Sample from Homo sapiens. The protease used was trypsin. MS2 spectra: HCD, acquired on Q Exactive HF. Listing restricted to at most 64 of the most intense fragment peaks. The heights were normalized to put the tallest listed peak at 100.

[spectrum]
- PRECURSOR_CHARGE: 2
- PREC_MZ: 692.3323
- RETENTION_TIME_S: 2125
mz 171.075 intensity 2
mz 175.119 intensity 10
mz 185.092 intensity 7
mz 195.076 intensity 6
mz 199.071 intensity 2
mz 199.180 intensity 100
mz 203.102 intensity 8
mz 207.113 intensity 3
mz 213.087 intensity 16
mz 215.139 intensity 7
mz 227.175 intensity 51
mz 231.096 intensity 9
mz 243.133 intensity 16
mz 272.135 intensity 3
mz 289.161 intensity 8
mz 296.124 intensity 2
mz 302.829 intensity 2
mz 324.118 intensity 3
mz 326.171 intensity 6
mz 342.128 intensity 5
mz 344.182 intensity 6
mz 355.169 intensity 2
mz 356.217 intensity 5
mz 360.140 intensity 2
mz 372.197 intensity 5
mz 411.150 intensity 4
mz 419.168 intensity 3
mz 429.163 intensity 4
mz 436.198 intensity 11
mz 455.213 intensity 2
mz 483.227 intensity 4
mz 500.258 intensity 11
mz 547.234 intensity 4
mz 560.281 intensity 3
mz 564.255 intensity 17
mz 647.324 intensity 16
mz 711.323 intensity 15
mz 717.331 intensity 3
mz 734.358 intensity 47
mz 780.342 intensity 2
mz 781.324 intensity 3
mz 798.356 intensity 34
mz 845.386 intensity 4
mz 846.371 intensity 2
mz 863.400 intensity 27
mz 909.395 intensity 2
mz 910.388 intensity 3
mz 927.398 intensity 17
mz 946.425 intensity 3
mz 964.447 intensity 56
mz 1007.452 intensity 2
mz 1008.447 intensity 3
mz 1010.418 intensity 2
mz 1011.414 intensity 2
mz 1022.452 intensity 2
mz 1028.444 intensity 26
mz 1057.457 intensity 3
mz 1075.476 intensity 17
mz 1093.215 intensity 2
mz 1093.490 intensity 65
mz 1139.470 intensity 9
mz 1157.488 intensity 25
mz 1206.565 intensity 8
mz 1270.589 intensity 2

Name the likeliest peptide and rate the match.
1. LLETESFQM(ox)NR, probability 0.99

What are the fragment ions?
175.12,y1 +R
289.16,y2 +N
436.20,y3 +M(ox)
564.26,y4 +Q
711.32,y5 +F
798.36,y6 +S
927.40,y7 +E
1028.44,y8 +T
1157.49,y9 +E
227.18,b2 +LL
356.22,b3 +E
272.14,y2-NH3
372.20,y3-CH4SO
419.17,y3-NH3
500.26,y4-CH4SO
547.23,y4-NH3
647.32,y5-CH4SO
734.36,y6-CH4SO
780.34,y6-H2O
781.32,y6-NH3
863.40,y7-CH4SO
909.40,y7-H2O
964.45,y8-CH4SO
1011.41,y8-NH3
1093.49,y9-CH4SO
1139.47,y9-H2O
1206.57,y10-CH4SO
199.18,a2
203.10,internal ET-CO
213.09,internal ET-H2O
215.14,internal LE-CO
231.10,internal ET
243.13,internal LE
326.17,internal LET-H2O
342.13,internal ETE-H2O
344.18,internal LET
360.14,internal ETE

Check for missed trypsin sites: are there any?
No missed cleavages.

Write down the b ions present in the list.
b2 and b3.

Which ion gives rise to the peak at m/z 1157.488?
That's y9 at m/z 1157.488, in other words the last 9 residues (ETESFQMNR), charge 1+.